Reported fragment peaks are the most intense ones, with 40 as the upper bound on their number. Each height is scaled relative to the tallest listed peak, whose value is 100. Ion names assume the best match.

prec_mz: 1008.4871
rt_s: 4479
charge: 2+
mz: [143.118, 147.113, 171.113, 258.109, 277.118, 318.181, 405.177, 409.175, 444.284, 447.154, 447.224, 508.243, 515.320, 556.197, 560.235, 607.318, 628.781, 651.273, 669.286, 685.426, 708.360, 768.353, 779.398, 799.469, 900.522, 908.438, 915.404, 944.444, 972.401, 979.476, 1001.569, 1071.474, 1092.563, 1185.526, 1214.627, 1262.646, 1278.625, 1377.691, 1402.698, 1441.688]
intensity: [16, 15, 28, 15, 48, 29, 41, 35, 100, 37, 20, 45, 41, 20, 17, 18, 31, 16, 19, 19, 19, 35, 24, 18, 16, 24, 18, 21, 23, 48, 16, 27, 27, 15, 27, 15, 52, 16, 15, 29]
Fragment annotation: 1278.63 = y12 | 979.48 = y9 | 508.24 = y4 | 405.18 = internal FEQ | 409.18 = y3 | 1441.69 = y13 | 318.18 = b3 | 171.11 = b2 | 1214.63 = y12-64 | 1092.56 = y10 | 908.44 = y8 | 779.40 = y7 | 447.22 = b4 | 708.36 = y6 | 607.32 = y5 | 1377.69 = y13-64 | 143.12 = a2 | 147.11 = y1
Candidate: AVFEQYGEIAEATVVM(ox)DK (99%)
Formula: C89H138N20O31S; Monoisotopic mass: 2014.9558 Da; Intensity explained: 47%; Bond coverage: 14 of 17; From protein: RRM domain-containing protein (Uncharacterized, D7FN41); Residues: 181-198; Protein's organism: Ectocarpus siliculosus; Measured neutral mass: 2014.960 Da

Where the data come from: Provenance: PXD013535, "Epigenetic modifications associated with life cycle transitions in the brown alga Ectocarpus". Sample organism: Ectocarpus siliculosus. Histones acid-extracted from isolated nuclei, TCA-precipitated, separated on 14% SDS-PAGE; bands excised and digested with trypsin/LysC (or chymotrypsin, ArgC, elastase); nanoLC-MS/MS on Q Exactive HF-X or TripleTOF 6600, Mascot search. Sample details: strain: Ec32; material: histones from isolated nuclei; extract: acid-extracted histones, SDS-PAGE gel band, protease digest. Proteolysis was carried out with trypsin. Mass spectrometer: Q Exactive HF-X. Fragmentation method: HCD.